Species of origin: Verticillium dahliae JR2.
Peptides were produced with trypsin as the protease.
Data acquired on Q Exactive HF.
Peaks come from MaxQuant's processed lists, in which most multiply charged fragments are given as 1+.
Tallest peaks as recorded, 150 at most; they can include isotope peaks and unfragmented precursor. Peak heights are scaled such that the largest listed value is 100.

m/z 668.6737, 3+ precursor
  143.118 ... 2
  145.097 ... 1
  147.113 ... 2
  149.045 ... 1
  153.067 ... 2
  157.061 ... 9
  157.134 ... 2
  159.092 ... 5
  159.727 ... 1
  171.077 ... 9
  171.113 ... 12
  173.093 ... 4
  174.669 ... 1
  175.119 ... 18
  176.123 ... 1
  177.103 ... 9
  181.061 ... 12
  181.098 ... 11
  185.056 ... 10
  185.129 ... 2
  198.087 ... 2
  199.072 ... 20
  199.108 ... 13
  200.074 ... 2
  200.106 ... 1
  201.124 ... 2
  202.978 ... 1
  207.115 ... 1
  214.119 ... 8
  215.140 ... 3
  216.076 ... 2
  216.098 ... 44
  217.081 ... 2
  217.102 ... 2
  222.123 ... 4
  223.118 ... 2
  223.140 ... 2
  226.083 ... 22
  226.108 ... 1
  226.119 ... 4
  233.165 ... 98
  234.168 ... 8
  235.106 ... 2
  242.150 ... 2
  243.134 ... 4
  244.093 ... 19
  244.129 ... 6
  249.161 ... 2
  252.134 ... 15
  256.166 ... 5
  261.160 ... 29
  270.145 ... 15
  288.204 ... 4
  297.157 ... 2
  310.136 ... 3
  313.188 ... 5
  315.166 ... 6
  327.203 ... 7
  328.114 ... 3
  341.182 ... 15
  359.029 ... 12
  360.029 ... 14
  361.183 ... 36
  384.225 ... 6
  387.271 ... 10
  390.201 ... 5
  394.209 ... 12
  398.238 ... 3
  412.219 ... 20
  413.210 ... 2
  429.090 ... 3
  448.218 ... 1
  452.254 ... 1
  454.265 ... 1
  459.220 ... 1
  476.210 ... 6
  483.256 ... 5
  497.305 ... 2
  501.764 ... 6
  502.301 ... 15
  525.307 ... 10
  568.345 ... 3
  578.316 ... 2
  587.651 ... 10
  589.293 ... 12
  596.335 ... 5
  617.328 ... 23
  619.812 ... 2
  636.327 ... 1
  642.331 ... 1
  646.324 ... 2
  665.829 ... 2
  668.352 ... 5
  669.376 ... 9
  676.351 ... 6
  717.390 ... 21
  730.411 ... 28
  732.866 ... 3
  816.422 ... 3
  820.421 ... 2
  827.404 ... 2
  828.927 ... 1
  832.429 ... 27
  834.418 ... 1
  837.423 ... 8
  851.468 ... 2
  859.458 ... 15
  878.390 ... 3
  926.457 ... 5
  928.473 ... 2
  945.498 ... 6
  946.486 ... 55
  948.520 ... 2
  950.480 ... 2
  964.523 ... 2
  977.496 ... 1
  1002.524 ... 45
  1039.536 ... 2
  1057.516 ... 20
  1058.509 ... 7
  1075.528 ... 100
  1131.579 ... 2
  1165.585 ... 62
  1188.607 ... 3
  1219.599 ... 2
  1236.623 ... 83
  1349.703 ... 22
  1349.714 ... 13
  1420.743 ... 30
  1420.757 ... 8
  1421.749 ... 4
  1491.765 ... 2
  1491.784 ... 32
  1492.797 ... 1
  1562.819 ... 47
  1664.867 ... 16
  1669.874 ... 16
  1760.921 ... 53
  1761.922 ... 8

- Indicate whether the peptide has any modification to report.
  Negative.

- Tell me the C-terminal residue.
  Residue: arginine (R).

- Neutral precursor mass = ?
  It comes to 2002.999 Da, via (m/z − 1.00728) × 3.

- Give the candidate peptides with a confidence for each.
  - NEPTAAAIAYGLDKLDGER [very high]

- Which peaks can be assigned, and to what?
  GL-CO internal at 143.12; TA-CO internal at 145.10; AI-CO internal at 157.13; GL internal at 171.11; TA internal at 173.09; y1 at 175.12; y1 13C at 176.12; y3^2 at 181.10; AI internal at 185.13; PT internal at 199.11; AY-CO internal at 207.12; AAA internal at 214.12; a2 at 216.10; a2 13C at 217.10; b2-H2O at 226.08; AY internal at 235.11; b2 at 244.09; DK internal at 244.13; PTA-H2O internal at 252.13; AAI internal at 256.17; PTA internal at 270.15; TAAA internal at 315.17; AAAI internal at 327.20; PTAA internal at 341.18; y3 at 361.18; PTAAA internal at 412.22; y4 at 476.21; y9^2 at 501.76; PTAAAI internal at 525.31; y5 at 589.29; y6 at 717.39; y8-NH3 at 928.47; y8 at 945.50; y9 at 1002.52; y10 at 1165.59; y11-NH3 at 1219.60; y11 at 1236.62; y12 at 1349.70; y13 at 1420.74; y13 13C at 1421.75; y14 at 1491.78; y14 13C at 1492.80; y15 at 1562.82; y17 at 1760.92; y17 13C at 1761.92

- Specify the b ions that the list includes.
  b2.

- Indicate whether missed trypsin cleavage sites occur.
  1 left uncut: after K14.

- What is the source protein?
  Endoplasmic reticulum chaperone BiP (BJF96_g2761, A0AA44WLV1), residues 211 to 229; the same sequence is also encoded elsewhere (other genes: 1).

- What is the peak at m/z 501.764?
  Peak m/z 501.764 -> y9^2: the last 9 residues (GLDKLDGER), charge 2+.